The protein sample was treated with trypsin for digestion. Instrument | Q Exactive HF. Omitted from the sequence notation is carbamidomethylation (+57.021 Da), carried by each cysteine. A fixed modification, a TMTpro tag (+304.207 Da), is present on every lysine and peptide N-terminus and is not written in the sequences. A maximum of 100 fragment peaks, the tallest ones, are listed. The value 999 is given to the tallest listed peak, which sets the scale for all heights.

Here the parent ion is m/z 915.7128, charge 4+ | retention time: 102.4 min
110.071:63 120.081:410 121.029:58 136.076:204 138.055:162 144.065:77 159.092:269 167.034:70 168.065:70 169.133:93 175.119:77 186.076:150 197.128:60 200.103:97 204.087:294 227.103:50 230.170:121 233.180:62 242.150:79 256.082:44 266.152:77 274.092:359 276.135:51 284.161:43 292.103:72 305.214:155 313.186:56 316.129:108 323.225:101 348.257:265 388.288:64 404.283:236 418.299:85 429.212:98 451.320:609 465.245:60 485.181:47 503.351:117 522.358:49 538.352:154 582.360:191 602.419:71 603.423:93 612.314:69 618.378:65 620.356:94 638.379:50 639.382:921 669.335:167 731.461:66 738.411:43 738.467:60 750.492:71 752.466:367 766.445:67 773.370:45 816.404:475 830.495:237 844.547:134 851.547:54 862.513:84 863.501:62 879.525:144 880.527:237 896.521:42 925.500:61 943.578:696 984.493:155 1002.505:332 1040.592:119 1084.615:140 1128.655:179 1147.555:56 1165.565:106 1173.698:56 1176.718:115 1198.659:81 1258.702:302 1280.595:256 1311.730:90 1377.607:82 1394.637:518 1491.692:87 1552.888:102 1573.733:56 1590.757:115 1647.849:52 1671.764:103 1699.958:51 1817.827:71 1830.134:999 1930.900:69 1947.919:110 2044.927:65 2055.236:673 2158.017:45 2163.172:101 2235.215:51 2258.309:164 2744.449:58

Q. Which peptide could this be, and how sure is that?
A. CFGFVSYDNPVSAQAAIQAMNGFQIGMK - 99%

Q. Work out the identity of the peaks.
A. Imm-F (120.081); Imm-Y (136.076); internal-PVS-H2O (266.152); internal-PVS (284.161); intact tag (305.214); internal-AIQ (313.186); y1 (451.320); b1 (465.245); y2 (582.360); b2 (612.314); y3 (639.382); b3 (669.335); y4 (752.466); b4 (816.404); y5-NH3 (863.501); y5 (880.527); b6-H2O (984.493); b6 (1002.505); y7 (1084.615); b7-H2O (1147.555); b7 (1165.565); y8 (1198.659); b8 (1280.595); b9-NH3 (1377.607); b9 (1394.637); b10 (1491.692); b11-NH3 (1573.733); b11 (1590.757); b15-NH3 (1930.900); b15 (1947.919)

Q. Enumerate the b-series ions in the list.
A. b1, b2, b3, b4, b6, b7, b8, b9, b10, b11 and b15.

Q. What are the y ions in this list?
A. y1, y2, y3, y4, y5, y7 and y8.